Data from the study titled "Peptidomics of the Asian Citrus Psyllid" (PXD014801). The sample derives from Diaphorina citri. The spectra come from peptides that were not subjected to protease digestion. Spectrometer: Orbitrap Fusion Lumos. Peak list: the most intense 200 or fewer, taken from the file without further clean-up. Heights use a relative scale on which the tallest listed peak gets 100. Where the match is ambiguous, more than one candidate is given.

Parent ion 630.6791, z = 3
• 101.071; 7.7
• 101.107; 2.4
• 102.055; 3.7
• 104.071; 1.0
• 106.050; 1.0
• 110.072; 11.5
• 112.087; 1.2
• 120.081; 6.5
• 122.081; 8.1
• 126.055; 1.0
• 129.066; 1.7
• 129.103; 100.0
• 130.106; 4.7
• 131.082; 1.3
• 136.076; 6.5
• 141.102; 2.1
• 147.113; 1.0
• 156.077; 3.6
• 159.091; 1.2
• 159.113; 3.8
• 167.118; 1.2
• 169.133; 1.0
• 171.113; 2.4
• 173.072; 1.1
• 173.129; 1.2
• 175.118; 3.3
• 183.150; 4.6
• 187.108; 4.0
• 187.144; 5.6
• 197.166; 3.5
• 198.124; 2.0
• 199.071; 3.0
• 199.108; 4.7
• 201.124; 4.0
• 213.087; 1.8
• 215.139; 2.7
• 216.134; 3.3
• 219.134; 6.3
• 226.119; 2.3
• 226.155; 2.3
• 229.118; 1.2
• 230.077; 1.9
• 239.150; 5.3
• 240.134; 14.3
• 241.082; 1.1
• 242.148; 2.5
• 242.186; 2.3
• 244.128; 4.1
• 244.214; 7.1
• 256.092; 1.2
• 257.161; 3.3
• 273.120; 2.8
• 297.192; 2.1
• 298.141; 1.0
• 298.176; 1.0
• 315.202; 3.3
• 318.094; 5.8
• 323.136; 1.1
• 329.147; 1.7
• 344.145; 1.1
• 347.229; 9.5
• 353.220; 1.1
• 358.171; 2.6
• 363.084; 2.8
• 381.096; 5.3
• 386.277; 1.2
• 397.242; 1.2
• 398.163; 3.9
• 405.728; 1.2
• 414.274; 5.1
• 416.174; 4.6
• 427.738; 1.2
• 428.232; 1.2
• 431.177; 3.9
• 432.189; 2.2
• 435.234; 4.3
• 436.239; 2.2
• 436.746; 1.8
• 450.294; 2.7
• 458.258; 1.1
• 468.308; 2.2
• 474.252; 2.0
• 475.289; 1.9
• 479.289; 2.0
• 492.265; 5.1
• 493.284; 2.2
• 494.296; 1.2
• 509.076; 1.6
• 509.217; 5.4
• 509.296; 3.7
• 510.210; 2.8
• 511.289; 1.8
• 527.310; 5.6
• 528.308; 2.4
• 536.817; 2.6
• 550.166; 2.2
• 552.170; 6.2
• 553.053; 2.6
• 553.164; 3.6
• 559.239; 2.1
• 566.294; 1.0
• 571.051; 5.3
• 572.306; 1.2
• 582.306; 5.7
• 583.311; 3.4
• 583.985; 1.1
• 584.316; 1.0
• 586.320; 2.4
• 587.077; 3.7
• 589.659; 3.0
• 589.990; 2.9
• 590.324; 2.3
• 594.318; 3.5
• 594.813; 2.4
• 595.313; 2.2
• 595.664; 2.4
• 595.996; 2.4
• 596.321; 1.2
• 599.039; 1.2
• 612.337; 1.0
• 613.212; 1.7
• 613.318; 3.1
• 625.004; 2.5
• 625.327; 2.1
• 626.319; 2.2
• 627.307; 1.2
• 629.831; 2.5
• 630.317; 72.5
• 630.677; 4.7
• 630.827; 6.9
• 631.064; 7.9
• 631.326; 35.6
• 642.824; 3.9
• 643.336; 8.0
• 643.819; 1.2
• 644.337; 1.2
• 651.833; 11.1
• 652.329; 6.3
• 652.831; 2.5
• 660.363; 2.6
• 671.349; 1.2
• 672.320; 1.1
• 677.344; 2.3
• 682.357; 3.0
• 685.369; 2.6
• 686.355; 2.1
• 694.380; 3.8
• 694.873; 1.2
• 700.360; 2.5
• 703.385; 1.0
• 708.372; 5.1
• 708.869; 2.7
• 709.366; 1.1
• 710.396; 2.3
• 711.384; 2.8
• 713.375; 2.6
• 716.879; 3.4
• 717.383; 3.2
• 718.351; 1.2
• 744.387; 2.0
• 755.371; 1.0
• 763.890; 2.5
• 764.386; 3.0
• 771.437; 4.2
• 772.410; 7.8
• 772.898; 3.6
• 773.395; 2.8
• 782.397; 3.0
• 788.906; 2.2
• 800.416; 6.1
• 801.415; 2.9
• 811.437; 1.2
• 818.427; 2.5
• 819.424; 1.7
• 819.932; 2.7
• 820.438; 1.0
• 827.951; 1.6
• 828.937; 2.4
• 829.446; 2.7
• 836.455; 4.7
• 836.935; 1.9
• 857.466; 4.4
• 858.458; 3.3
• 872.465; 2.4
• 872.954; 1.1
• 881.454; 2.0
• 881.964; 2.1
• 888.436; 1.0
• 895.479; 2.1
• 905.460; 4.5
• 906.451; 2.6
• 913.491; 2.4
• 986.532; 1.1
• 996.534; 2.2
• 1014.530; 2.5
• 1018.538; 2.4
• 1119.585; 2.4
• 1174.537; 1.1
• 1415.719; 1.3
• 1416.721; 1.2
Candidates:
* KSVVNDKTLSDDLQKLS, probability 99%
Modifications: none
Monoisotopic mass: 1889.0106 Da
Backbone bonds with an ion: 15 of 16
Neutral mass: 1889.015 Da
Peak identities: 106.050 y1, 219.134 y2, 347.229 y3, 475.289 y4, 818.427 y7, 905.460 y8, 1018.538 y9, 1119.585 y10, 881.454 y16++, 216.134 b2, 315.202 b3, 414.274 b4, 643.336 b6, 771.437 b7, 436.746 b8++, 493.284 b9++, 594.318 b11++, 651.833 b12++, 1415.719 b13, 708.372 b13++, 772.410 b14++, 836.455 b15++, 201.124 y2-H2O, 458.258 y4-NH3, 800.416 y7-H2O, 888.436 y8-NH3, 828.937 y15-H2O++, 872.465 y16-H2O++, 872.954 y16-NH3++, 198.124 b2-H2O, 199.108 b2-NH3, 297.192 b3-H2O, 298.176 b3-NH3, 397.242 b4-NH3, 511.289 b5-NH3, 625.327 b6-H2O, 626.319 b6-NH3, 427.738 b8-H2O++, 428.232 b8-NH3++, 642.824 b12-H2O++, 763.890 b14-NH3++, 827.951 b15-NH3++, 101.107 a1, 386.277 a4, 625.004 parent-NH3+++, 630.677 parent+++, 318.094 internal SDD, 329.147 internal VND, 344.145 internal DDL, 358.171 internal NDK, 431.177 internal LSDD, 101.071 imm Q, 644.337 b6 isotope, 652.329 b12++ isotope, 652.831 b12++ 2nd isotope, 708.869 b13++ isotope, 709.366 b13++ 2nd isotope, 764.386 b14-NH3++ isotope, 801.415 y7-H2O isotope, 819.424 y7 isotope, 829.446 y15-H2O++ isotope, 881.964 y16++ isotope, 1416.721 b13 isotope